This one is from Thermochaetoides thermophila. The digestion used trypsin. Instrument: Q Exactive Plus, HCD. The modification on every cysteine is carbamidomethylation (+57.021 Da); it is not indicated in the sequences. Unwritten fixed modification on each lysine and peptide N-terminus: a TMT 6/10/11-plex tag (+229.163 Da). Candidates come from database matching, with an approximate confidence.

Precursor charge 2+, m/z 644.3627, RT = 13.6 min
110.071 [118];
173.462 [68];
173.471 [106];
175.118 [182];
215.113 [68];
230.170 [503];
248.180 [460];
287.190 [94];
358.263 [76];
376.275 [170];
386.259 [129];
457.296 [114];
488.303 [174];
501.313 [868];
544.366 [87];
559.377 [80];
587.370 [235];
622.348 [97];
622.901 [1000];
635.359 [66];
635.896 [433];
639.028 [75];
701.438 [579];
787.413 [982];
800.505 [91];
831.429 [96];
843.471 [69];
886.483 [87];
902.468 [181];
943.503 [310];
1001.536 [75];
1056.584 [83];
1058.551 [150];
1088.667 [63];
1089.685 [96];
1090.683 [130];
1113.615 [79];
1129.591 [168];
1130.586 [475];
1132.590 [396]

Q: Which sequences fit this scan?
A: GVATNDVGIGR, confident, 99%

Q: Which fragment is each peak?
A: 787.41: b6+, 501.31: y5+, 230.17: tag ion, 943.50: b8+, 175.12: y1+, 902.47: y9+, 386.26: b2+, 457.30: b3+, 831.43: y8+, 287.19: b1+, 886.48: b7+, 1056.58: b9+, 1113.62: b10+, 358.26: a2+, 1001.54: y10+, 215.11: y2-NH3+, 635.36: prec-H2O++

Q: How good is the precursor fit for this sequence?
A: The calculated m/z equals 644.3646; accordingly, the error equals -2.9 ppm.

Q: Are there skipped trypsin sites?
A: Missed sites: 0.